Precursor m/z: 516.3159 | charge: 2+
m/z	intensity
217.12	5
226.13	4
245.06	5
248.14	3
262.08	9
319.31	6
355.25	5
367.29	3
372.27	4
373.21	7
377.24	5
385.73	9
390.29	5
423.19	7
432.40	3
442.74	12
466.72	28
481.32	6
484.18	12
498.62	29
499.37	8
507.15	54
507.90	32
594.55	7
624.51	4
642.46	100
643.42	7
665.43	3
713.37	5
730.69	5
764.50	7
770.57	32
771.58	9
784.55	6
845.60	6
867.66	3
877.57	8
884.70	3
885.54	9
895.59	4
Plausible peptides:
- FNKPLIATK: confident
Modified residues: none
Formula: C49H82N12O12
Theoretical neutral mass: 1030.6175 Da
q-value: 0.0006
Measured neutral mass: 1030.617 Da
Order not shown by the fragments: P4-L5
Fragment ions: 245.06 (b2-NH3+), 248.14 (y2+), 262.08 (b2+), 319.31 (y3+), 372.27 (b3-H2O+), 373.21 (b3-NH3+), 385.73 (y7++), 390.29 (b3+), 432.40 (y4+), 442.74 (y8++), 507.15 (precursor-H2O++), 624.51 (y6-H2O+), 642.46 (y6+), 643.42 (y6+ iso1), 713.37 (b6+), 770.57 (y7+), 771.58 (y7+ iso1), 784.55 (b7+), 884.70 (y8+), 885.54 (b8+)

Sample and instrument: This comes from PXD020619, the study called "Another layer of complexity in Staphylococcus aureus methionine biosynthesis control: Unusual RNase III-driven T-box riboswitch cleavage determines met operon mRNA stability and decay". Taxonomy: Staphylococcus aureus subsp. aureus str. Newman. Conditions of this sample: strain: Newman; material: cells; medium: chemically defined medium without methionine; treatment: methionine addition after methionine deprivation; dose: 10 mM methionine. Proteins were cut into peptides with trypsin. Expect fragment mass errors of up to 0.5 m/z.